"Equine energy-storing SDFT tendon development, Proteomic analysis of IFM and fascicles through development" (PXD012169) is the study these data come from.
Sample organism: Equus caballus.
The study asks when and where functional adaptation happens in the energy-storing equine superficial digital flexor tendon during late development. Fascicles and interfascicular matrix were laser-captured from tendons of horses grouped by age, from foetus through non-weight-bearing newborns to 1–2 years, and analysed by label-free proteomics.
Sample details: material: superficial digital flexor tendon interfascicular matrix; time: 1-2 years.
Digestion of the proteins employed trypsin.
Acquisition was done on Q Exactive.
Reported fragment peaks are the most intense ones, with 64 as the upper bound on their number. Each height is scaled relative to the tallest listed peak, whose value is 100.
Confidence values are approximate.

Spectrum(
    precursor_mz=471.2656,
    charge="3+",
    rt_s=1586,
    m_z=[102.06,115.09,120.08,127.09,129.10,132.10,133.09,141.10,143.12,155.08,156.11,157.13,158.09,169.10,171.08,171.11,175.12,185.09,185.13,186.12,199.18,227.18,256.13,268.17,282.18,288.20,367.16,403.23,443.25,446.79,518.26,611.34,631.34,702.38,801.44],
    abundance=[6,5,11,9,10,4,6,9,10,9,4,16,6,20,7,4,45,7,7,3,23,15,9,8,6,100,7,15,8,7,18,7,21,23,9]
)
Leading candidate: LLESPAVALDDIR, secure, 99%
Formula: C62H106N16O21 | Calculated mass: 1410.7718 Da | Precursor error: +2.2 ppm | Matched intensity: 81% | Cleavages seen: 9 of 12 | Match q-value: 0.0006 | Protein: Cartilage intermediate layer protein 2 (CILP2, F7CCP9) | Taxon: Equus caballus | Neutral mass: 1410.775 Da
Identified fragments: immonium E at 102.06; internal-PA-28 at 141.10; internal-AV-28 at 143.12; internal-AL-28 at 157.13; y1-17 at 158.09; internal-PA at 169.10; internal-AV at 171.11; y1 at 175.12; internal-SP at 185.09; internal-AL at 185.13; a2 at 199.18; b2 at 227.18; internal-SPA at 256.13; internal-PAV at 268.17; y2 at 288.20; y3 at 403.23; b4 at 443.25; y4 at 518.26; b6 at 611.34; y5 at 631.34; y6 at 702.38; y7 at 801.44